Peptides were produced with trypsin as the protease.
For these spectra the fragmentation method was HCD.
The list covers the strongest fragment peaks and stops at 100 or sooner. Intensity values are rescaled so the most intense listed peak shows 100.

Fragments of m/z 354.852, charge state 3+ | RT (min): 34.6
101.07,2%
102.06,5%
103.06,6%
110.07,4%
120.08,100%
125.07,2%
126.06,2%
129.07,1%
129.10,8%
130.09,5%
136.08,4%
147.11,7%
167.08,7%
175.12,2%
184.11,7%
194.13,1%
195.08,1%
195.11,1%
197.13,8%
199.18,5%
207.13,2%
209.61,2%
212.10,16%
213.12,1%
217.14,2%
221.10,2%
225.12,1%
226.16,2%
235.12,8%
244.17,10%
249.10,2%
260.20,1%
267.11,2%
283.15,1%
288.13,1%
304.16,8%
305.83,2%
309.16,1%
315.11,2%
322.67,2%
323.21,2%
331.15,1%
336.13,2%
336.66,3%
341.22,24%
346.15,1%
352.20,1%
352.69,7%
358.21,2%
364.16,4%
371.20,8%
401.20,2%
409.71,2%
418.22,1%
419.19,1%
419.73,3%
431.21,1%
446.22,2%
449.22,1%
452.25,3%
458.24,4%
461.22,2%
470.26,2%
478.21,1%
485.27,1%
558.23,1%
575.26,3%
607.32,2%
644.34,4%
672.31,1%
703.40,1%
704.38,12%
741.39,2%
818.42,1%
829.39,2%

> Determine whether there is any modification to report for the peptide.
Yes, the peptide carries deamidation on Q6.

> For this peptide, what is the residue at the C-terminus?
Lysine (K).

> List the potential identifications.
FPNPHQ[Deamidated]PPK
Conf.: very high

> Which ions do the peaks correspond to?
110.07 Imm-H, 120.08 Imm-F, 129.10 y(1)-H2O, 130.09 y(1)-NH3, 147.11 y(1), 184.11 int PN-CO, 195.11 int PP, 207.13 int PH-CO, 212.10 int PN, 217.14 a(2), 226.16 y(2)-H2O, 235.12 int PH, 244.17 y(2), 267.11 int HQ[Deamidated], 304.16 y(5)²⁺, 305.83 y(8)³⁺, 309.16 int PNP, 323.21 y(3)-H2O, 341.22 y(3), 352.69 y(6)²⁺, 364.16 int PHQ[Deamidated], 401.20 y(7)-NH3²⁺, 409.71 y(7)²⁺, 446.22 int PNPH, 452.25 y(4)-H2O, 458.24 y(8)²⁺, 461.22 int PHQ[Deamidated]P, 470.26 y(4), 478.21 int NPHQ[Deamidated], 575.26 int PNPHQ[Deamidated], 607.32 y(5), 672.31 int PNPHQ[Deamidated]P, 704.38 y(6), 818.42 y(7)